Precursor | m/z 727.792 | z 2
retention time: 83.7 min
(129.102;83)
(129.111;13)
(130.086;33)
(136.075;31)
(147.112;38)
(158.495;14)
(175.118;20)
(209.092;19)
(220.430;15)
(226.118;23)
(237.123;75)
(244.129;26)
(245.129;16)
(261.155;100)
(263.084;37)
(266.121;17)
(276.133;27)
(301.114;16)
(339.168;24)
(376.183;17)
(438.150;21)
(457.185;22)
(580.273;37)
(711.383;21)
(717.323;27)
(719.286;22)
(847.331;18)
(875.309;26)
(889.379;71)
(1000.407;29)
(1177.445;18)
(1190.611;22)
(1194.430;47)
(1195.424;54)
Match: C[+57.0215]FFQ[-17.0265]GDHGFDNK (toss-up, 50%)
Peak identities: {"147.112": "y_1", "261.155": "y_2", "376.183": "y_3", "580.273": "y_5", "717.323": "y_6", "889.379": "y_8", "1000.407": "y_9", "875.309": "b_7", "1194.430": "b_10", "129.102": "y_1-H2O", "130.086": "y_1-NH3", "244.129": "y_2-NH3", "719.286": "prec-NH3^2", "457.185": "int DHGF", "1195.424": "b_10+i"}

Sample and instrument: Sample organism: Homo sapiens. Conditions of this sample: material: retinal pigment epithelium, organelle-enriched fraction; clinical group: no AMD (Minnesota Grading System stage 1). Digested with trypsin. Data were collected on Orbitrap Fusion Lumos.